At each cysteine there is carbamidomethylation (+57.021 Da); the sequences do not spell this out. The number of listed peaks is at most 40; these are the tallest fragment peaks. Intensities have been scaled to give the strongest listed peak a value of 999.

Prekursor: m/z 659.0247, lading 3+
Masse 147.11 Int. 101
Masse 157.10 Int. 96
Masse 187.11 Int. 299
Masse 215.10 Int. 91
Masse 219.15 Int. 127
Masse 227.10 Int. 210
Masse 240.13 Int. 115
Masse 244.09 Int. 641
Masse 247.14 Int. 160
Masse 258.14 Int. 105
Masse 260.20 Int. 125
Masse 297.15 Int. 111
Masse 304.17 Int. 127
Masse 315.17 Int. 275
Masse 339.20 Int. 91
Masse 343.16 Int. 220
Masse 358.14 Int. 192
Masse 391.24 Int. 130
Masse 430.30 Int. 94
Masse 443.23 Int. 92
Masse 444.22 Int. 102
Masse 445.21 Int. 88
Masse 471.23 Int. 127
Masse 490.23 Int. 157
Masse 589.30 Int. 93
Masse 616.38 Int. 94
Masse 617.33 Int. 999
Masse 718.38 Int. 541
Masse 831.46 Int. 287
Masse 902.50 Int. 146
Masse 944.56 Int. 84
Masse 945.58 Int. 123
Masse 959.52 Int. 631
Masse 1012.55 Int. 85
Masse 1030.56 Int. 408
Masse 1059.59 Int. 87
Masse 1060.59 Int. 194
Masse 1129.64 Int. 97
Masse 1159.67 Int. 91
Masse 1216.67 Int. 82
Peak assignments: 147.11 [y1+]; 157.10 [internal-VG]; 187.11 [internal-SV]; 215.10 [internal-DV]; 219.15 [internal-VF-CO]; 227.10 [internal-PE]; 240.13 [internal-GLS-H2O]; 244.09 [b3+]; 247.14 [internal-VF]; 258.14 [internal-GLS]; 260.20 [y2+]; 304.17 [internal-FVG]; 315.17 [a4+]; 343.16 [b4+]; 358.14 [internal-PEM]; 391.24 [y3+]; 471.23 [internal-PEML]; 490.23 [b5+]; 589.30 [b6+]; 617.33 [y5+]; 718.38 [y6+]; 831.46 [y7+]; 902.50 [y8+]; 959.52 [y9+]; 1012.55 [y10-H2O+]; 1030.56 [y10+]; 1129.64 [y11+]; 1216.67 [y12+]
Peptide candidates:
  GADVFVGLSVAGALTPEMLK: 99%
Mods: none
Chemical formula: C89H147N21O27S
Monoisotopic mass: 1974.0496 Da
Mass error: +1.4 ppm
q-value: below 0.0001
Precursor neutral mass: 1974.052 Da
Residues the ladder does not order: G1-D3, G7-L8, P16-E17

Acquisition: Experimental condition: organism: Bdellovibrio bacteriovorus; material: cells; extract: whole cell extract; method: Q Exactive, HCD, 120 min gradient. Proteolysis: trypsin. The fragmentation method was HCD.